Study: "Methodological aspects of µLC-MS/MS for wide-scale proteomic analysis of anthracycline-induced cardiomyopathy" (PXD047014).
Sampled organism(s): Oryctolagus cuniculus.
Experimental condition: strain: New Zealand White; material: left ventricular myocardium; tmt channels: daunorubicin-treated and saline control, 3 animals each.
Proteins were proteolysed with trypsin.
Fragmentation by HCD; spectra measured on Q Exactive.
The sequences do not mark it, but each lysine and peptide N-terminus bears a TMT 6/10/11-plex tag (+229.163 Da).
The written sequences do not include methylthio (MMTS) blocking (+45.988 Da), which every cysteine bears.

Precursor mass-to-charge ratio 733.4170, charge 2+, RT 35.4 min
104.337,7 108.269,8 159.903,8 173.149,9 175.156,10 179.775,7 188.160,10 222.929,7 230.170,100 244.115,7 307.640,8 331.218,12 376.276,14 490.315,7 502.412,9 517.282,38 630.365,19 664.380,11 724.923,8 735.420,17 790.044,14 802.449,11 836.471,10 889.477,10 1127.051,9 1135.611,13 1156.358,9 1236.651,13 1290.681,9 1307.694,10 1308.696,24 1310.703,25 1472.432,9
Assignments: 230.17 = tag ion | 517.28 = b3 | 630.37 = b4 | 735.42 = y5 | 376.28 = y1 | 1135.61 = y9 | 331.22 = b1 | 664.38 = y4 | 802.45 = b6 | 836.47 = y6 | 889.48 = b7 | 490.32 = y2
Candidate: TGEITASSNK
Est. probability: 99%
Mods: only the fixed ones | Precursor mass error: +0.3 ppm | Share of listed intensity explained: 55% | Bond coverage: 8 of 9 | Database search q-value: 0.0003 | Source protein: Nuclear protein localization protein 4 homolog (NPLOC4, A0A5F9C616) | Location: 65-74 | Order not fixed by the main ion series: G2-E3